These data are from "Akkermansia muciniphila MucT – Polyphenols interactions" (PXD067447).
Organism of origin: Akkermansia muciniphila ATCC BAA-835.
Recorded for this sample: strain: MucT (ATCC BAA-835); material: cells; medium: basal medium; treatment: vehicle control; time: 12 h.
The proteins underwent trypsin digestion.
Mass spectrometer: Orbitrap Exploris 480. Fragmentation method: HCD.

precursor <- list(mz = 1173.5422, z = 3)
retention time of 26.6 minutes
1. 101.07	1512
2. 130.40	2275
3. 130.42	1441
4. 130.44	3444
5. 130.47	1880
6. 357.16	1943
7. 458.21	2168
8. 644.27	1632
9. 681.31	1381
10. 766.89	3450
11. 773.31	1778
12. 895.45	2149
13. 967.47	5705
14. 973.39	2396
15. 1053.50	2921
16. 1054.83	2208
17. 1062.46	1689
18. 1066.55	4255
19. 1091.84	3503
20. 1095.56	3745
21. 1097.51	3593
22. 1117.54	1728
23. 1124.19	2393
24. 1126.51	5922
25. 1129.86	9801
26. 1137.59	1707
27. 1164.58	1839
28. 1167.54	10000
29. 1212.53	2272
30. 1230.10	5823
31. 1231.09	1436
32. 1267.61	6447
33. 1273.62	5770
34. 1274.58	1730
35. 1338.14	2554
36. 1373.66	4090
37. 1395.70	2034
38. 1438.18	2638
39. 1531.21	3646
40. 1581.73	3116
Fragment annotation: 101.07 = Q immonium | 357.16 = b3 | 458.21 = b4 | 644.27 = b6 | 681.31 = y6 | 766.89 = y14^2 | 773.31 = b7 | 895.45 = y8 | 967.47 = y17^2 | 973.39 = b9 | 1053.50 = y19^2 | 1054.83 = y29^3 | 1062.46 = b19^2 | 1095.56 = y10 | 1097.51 = y30^3 | 1117.54 = y20^2 | 1126.51 = b20^2 | 1129.86 = y31^3 | 1167.54 = precursor-H2O^3 | 1212.53 = b22^2 | 1230.10 = y22^2 | 1267.61 = y12 | 1273.62 = y23^2 | 1338.14 = y24^2 | 1373.66 = y25^2 | 1395.70 = y13 | 1438.18 = y26^2 | 1531.21 = y28^2 | 1581.73 = y29^2
Match: MPQTGEEAESPQKGDSWQHKGDTVTLFMNGGR
Chance of being right: 0.99
Mods: none
Precursor error: +1.6 ppm
Explained intensity: 80%
Backbone bonds with an ion: 18 of 31
Protein match: RNA helicase (Amuc_0452, B2UNH8)
Residues: 445-476
Species: Akkermansia muciniphila
Residues whose order the peaks leave open: G5-E6, P11-Q12, G14-D15, S16-Q18, G21-D22, T23-V24, T25-L26, F27-R32